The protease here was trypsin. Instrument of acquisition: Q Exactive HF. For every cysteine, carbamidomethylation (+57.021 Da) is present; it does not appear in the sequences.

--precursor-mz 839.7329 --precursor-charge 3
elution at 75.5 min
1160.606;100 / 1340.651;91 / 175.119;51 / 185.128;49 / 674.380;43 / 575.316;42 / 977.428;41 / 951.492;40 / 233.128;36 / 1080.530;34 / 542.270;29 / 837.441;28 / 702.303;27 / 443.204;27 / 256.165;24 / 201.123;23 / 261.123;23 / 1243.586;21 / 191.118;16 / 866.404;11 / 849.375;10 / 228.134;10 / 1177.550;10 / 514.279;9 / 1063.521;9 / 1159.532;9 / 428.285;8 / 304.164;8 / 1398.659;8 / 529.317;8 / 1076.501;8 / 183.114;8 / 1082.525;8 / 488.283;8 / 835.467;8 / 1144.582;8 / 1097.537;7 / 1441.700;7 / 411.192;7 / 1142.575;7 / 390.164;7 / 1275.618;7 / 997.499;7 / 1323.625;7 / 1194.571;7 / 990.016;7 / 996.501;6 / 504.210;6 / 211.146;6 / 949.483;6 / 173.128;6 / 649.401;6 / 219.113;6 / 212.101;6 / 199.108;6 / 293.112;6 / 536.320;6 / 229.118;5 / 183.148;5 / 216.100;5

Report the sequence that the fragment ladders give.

The precursor sits at m/z 839.7329 with charge 3+, so the neutral mass is 2516.177 Da.

y ladder, starting at 19.018 for water plus a proton, read from the C-terminus:
y1 175.119: +156.101 = R
y2 304.164: +129.045 = E
y4 488.283: +184.119 = a gap that may be A + L/I (this step gives no order)
y5 575.316: +87.033 = S
y6 674.380: +99.064 = V
y7 837.441: +163.061 = Y
y8 951.492: +114.051 = N
y9 1080.530: +129.038 = E
y10 1243.586: +163.056 = Y
y11 1340.651: +97.065 = P
y12 1441.700: +101.049 = T
Beyond the last y ion, up to the whole peptide (MH+): 1075.48 = an open gap

b-ion series, N-terminus onward, starting at 1.007 (a proton):
b2 219.113: +218.106 = a gap that may be A + F (this step gives no order)
b4 443.204: +224.091 = a gap that may be H + S (this step gives no order)
b5 542.270: +99.066 = V
b6 702.303: +160.033 = C(+57.02)
b7 849.375: +147.072 = F
b8 977.428: +128.053 = Q
b9 1076.501: +99.073 = V
b10 1177.550: +101.049 = T

Sequence with mass gaps: <gap 218.106><gap 224.091>VCFQVTPYENYVS<gap 184.119>ER.

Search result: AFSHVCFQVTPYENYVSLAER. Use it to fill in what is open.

AF accounts for the 218.106 gap (calc. 218.106).
SH accounts for the 224.091 gap (calc. 224.091).
LA accounts for the 184.119 gap (calc. 184.121).
The peptide's calculated mass is 2516.179 Da.

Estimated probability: 0.99
Identified fragments: 1340.651 [y11] | 175.119 [y1] | 185.128 [internal-LA] | 674.380 [y6] | 575.316 [y5] | 977.428 [b8] | 951.492 [y8] | 233.128 [internal-PY-CO] | 1080.530 [y9] | 542.270 [b5] | 837.441 [y7] | 702.303 [b6] | 443.204 [b4] | 201.123 [internal-VT] | 261.123 [internal-PY] | 1243.586 [y10] | 191.118 [a2] | 849.375 [b7] | 228.134 [internal-QV] | 1177.550 [b10] | 514.279 [a5] | 1063.521 [y9-NH3] | 1159.532 [b10-H2O] | 304.164 [y2] | 1076.501 [b9] | 183.114 [internal-VT-H2O] | 488.283 [y4] | 1097.537 [y18-H2O++] | 1441.700 [y12] | 390.164 [internal-PYE] | 1323.625 [y11-NH3] | 504.210 [internal-PYEN] | 173.128 [internal-VT-CO] | 219.113 [b2] | 199.108 [internal-TP] | 293.112 [internal-YE]